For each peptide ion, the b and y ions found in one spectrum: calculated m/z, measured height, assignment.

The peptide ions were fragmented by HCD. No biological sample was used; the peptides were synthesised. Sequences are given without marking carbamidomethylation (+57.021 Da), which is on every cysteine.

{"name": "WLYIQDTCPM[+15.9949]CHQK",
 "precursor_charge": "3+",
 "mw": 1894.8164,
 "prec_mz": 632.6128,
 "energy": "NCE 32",
 "Mz": [147.1128,275.1714,300.1707,408.6782,412.2303,463.2340,488.6935,539.2173,572.2609,576.3181,596.7308,660.7601,717.3021,719.2963,798.8338,816.3491,819.4036,855.3759,976.3798,1077.4275,1192.4543,1320.5129],
 "ab": [18,13,58,14,14,22,5,11,20,14,11,28,37,5,26,100,4,8,22,24,30,17],
 "ion": ["y1","y2","b2","y6^2","y3","b3","y7^2","y8^2","y4","b4","y9^2","y10^2","y11^2","y5","y12^2","y6","b6","y13^2","y7","y8","y9","y10"]}

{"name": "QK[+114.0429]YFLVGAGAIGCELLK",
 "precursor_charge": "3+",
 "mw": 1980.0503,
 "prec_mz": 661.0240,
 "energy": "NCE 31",
 "Mz": [147.1128,260.1969,371.2037,373.2809,397.7134,416.7335,447.2476,475.7584,480.7628,511.2769,534.2671,539.7877,575.3062,662.3542,681.3355,719.3756,794.4196,832.4597,893.4880,903.4968,950.5094,960.5182,1021.5466,1031.5554,1078.5680,1088.5769,1149.6051,1187.6453],
 "ab": [8,7,2,4,2,11,2,8,1,6,3,13,4,10,3,100,15,45,9,11,7,33,3,4,4,17,7,1],
 "ion": ["y1","y2","b2","y3","b5^2","y7^2","b6^2","b7^2","y9^2","b8^2","b3","b9^2","b10^2","y5","b4","y6","b5","y7","b6","y8","b7","y9","b8","y10","b9","y11","b10","y12"]}

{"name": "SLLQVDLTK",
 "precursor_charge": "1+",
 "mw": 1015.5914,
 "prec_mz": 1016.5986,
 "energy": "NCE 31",
 "Mz": [147.1128,201.1234,248.1605,314.2074,361.2445,442.2660,476.2715,541.3344,575.3399,656.3614,703.3985,769.4454,816.4825,870.4931,929.5666],
 "ab": [5,17,8,23,42,59,100,44,75,95,45,66,44,63,4],
 "ion": ["y1","b2","y2","b3","y3","b4","y4","b5","y5","b6","y6","b7","y7","b8","y8"]}

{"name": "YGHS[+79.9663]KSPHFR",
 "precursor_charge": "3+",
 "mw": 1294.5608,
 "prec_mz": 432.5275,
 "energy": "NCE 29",
 "Mz": [175.1190,221.0921,230.1268,278.6532,322.1874,358.1510,459.2463,556.2991,566.7560,643.3311,771.4260],
 "ab": [86,19,27,70,61,13,68,100,28,33,36],
 "ion": ["y1","b2","y3^2","y4^2","y2","b3","y3","y4","y9^2","y5","y6"]}

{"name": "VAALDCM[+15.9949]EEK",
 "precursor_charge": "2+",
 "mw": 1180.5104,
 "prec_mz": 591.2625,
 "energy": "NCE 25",
 "Mz": [147.1128,171.1128,242.1499,276.1554,355.2340,405.1980,414.1491,470.2609,470.6912,506.2097,541.7283,552.2334,712.2640,827.2910,906.3696,940.3751,1011.4122,1035.4121,1082.4492],
 "ab": [8,100,71,5,12,3,3,6,18,55,23,5,21,82,2,42,79,2,22],
 "ion": ["y1","b2","b3","y2","b4","y3","y6^2","b5","y7^2","y8^2","y9^2","y4","y5","y6","b8","y7","y8","b9","y9"]}

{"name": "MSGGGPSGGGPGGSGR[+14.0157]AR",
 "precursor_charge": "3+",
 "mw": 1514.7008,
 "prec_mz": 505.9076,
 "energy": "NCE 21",
 "Mz": [219.0798,276.1013,333.1227,390.1442,443.2361,471.7468,515.2629,563.7892,592.3000,620.8107,649.3214,692.8375],
 "ab": [21,2,2,4,3,7,3,32,16,18,100,91],
 "ion": ["b2","b3","b4","b5","y10^2","y11^2","y12^2","y13^2","y14^2","y15^2","y16^2","y17^2"]}

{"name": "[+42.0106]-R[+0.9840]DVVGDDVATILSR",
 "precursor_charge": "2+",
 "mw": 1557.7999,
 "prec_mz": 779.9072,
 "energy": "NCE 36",
 "Mz": [175.1190,200.1030,262.1510,315.1299,375.2350,414.1983,488.3191,589.3668,660.4039,759.4723,874.4993,989.5262,1046.5476,1145.6161,1244.6844,1359.7114],
 "ab": [12,42,4,55,19,16,4,5,14,27,22,9,100,76,6,26],
 "ion": ["y1","b1","y2","b2","y3","b3","y4","y5","y6","y7","y8","y9","y10","y11","y12","y13"]}